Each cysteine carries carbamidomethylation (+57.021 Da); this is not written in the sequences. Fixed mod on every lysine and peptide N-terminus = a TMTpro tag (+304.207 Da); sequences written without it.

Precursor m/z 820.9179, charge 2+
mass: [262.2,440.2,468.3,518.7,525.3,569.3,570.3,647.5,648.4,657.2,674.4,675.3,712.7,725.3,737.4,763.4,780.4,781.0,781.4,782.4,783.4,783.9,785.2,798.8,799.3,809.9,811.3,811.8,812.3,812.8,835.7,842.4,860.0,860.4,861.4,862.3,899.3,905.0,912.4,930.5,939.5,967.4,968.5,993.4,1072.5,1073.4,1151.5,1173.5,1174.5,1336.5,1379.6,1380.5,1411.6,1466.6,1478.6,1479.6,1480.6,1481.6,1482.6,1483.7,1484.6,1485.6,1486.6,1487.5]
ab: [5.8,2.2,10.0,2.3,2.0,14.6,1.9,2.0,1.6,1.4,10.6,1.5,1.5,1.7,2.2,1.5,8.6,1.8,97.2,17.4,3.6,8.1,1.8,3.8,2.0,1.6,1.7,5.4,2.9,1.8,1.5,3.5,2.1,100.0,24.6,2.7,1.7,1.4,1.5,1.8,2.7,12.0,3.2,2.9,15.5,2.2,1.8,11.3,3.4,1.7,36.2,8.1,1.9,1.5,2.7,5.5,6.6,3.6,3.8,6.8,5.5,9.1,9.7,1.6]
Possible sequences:
1. YTPDWPSLDSR [almost certain, 99%]
Molecular formula: C68[13C]7H110N16[15N]2O23
Precursor error: +2.8 ppm
Cleavages seen: 6 of 10
Precursor neutral mass: 1639.821 Da
Order not fixed by the main ion series: P3-D4, P6-S7, L8-D9, S10-R11
Peaks accounted for: 262.2 is y2; 674.4 is y6; 860.4 is y7; 1072.5 is y9; 1173.5 is y10; 468.3 is b1; 569.3 is b2; 781.4 is b4; 967.4 is b5; 1151.5 is b7; 1379.6 is b9; 842.4 is y7-18; 763.4 is b4-18; 440.2 is a1; 939.5 is a5; 811.8 is parent-18^2+; 570.3 is b2 iso1; 675.3 is y6 iso1; 782.4 is b4 iso1; 861.4 is y7 iso1; 968.5 is b5 iso1; 1073.4 is y9 iso1; 1174.5 is y10 iso1; 1380.5 is b9 iso1

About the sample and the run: In terms of species, the sample is from Macaca mulatta. Sample conditions: run type: fraction series; material: seminal fluid; mixed conditions: pre-THC, moderate THC, heavy THC and post-discontinuation samples plus pooled reference. Peptides were produced with trypsin as the protease. Instrument | Orbitrap Fusion. The fragment scans are low resolution (about ±0.5 m/z).